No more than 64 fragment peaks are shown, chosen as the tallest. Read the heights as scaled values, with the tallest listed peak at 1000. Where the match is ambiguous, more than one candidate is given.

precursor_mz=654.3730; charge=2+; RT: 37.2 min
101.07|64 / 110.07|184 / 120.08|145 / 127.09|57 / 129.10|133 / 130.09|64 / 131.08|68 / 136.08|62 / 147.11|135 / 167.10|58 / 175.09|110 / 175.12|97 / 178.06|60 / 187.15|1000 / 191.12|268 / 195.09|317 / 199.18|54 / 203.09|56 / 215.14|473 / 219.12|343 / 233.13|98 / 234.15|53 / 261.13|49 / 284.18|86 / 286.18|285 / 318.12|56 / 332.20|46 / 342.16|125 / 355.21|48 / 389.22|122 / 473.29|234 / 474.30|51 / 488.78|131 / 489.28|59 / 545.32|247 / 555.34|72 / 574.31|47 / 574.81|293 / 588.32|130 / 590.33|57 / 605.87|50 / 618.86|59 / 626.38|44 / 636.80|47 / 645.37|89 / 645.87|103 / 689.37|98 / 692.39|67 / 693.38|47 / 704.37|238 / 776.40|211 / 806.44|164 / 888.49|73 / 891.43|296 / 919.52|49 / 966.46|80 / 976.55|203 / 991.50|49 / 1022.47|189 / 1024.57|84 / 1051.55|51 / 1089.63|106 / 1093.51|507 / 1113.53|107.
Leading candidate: AFLGINHSLAHK
Assignment confidence: 80%
Alternative assignments: AFLGINHSIAHK (20%)
The sequence fits with Ile and with Leu.
Measured neutral mass: 1306.731 Da
Fragment annotation for the leading candidate:
101.07|64 <?> / 110.07|184 <imm. H> / 120.08|145 <imm. F> / 127.09|57 <?> / 129.10|133 <y1-18> / 130.09|64 <y1-17> / 131.08|68 <?> / 136.08|62 <?> / 147.11|135 <y1> / 167.10|58 <?> / 175.09|110 <?> / 175.12|97 <?> / 178.06|60 <?> / 187.15|1000 <?> / 191.12|268 <a2> / 195.09|317 <?> / 199.18|54 <?> / 203.09|56 <?> / 215.14|473 <?> / 219.12|343 <b2> / 233.13|98 <?> / 234.15|53 <?> / 261.13|49 <?> / 284.18|86 <y2> / 286.18|285 <?> / 318.12|56 <?> / 332.20|46 <b3> / 342.16|125 <?> / 355.21|48 <y3> / 389.22|122 <b4> / 473.29|234 <?> / 474.30|51 <?> / 488.78|131 <y9^2+> / 489.28|59 <?> / 545.32|247 <y10^2+> / 555.34|72 <y5> / 574.31|47 <?> / 574.81|293 <?> / 588.32|130 <?> / 590.33|57 <?> / 605.87|50 <?> / 618.86|59 <y11^2+> / 626.38|44 <?> / 636.80|47 <?> / 645.37|89 <p-18^2+> / 645.87|103 <p-17^2+> / 689.37|98 <?> / 692.39|67 <y6> / 693.38|47 <?> / 704.37|238 <?> / 776.40|211 <?> / 806.44|164 <y7> / 888.49|73 <?> / 891.43|296 <?> / 919.52|49 <y8> / 966.46|80 <?> / 976.55|203 <y9> / 991.50|49 <?> / 1022.47|189 <?> / 1024.57|84 <b10> / 1051.55|51 <?> / 1089.63|106 <y10> / 1093.51|507 <?> / 1113.53|107 <?>.

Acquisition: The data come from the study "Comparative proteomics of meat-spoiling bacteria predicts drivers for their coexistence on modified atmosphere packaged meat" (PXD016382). Sample details: material: bacterial cells; medium: meat simulation medium; time: exponential growth phase. Protease used: trypsin. The mass spectrometer used was Q Exactive HF-X, with HCD as the fragmentation method.